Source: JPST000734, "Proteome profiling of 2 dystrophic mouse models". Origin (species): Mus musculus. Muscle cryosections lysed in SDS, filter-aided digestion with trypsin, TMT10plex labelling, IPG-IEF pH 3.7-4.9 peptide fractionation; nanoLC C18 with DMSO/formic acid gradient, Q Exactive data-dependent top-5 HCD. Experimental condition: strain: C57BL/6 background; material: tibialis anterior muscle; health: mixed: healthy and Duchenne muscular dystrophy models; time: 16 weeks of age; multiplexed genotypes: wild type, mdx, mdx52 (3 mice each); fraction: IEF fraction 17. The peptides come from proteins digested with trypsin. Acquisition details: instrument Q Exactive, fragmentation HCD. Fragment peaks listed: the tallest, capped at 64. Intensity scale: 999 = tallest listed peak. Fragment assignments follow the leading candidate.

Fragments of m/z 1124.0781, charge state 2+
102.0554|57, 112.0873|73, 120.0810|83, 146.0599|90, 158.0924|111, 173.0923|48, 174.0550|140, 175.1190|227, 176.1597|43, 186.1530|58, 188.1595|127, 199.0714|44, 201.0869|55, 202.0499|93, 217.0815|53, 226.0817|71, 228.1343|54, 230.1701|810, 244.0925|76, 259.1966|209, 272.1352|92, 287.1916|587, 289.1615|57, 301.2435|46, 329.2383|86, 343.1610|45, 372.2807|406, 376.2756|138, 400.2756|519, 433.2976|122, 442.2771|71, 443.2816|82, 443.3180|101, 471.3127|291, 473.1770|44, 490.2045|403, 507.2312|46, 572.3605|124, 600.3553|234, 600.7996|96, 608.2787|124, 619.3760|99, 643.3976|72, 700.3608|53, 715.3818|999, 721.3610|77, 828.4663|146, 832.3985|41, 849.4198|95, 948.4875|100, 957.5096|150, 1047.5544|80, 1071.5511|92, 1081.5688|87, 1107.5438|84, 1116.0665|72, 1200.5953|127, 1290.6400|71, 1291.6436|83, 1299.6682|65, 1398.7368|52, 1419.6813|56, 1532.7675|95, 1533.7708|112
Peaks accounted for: 175.1190 -> y1 +R | 289.1615 -> y2 +N | 507.2312 -> y3 +W(diox) | 608.2787 -> y4 +T | 721.3610 -> y5 +I | 849.4198 -> y6 +Q | 948.4875 -> y7 +V | 1047.5544 -> y8 +V | 1290.6400 -> y10 +NE | 1419.6813 -> y11 +E | 1532.7675 -> y12 +I | 287.1916 -> b1 +(tmt)-G | 400.2756 -> b2 +L | 471.3127 -> b3 +A | 600.3553 -> b4 +E | 715.3818 -> b5 +D | 828.4663 -> b6 +I | 957.5096 -> b7 +E | 1071.5511 -> b8 +N | 1200.5953 -> b9 +E | 1299.6682 -> b10 +V | 1398.7368 -> b11 +V | 158.0924 -> y1-NH3 | 272.1352 -> y2-NH3 | 490.2045 -> y3-NH3 | 832.3985 -> y6-NH3 | 259.1966 -> a1 | 372.2807 -> a2 | 443.3180 -> a3 | 572.3605 -> a4 | 173.0923 -> int. AE-CO | 201.0869 -> int. AE | 226.0817 -> int. EN-H2O | 228.1343 -> int. VQ | 244.0925 -> int. EN | 343.1610 -> int. NEV | 102.0554 -> E immonium | 112.0873 -> R-NH3 immonium | 230.1701 -> whole tag | 1291.6436 -> y10 M+1 | 1533.7708 -> y12 M+1
Putative IDs:
* (tmt)-GLAEDIENEVVQITW(diox)NR (confidence 90%)
Molecular formula: C94[13C]4H156N25[15N]O34
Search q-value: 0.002
Protein match: 116 kDa U5 small nuclear ribonucleoprotein component (Eftud2, O08810)
Position in protein: 694-710
Order taken from the database: none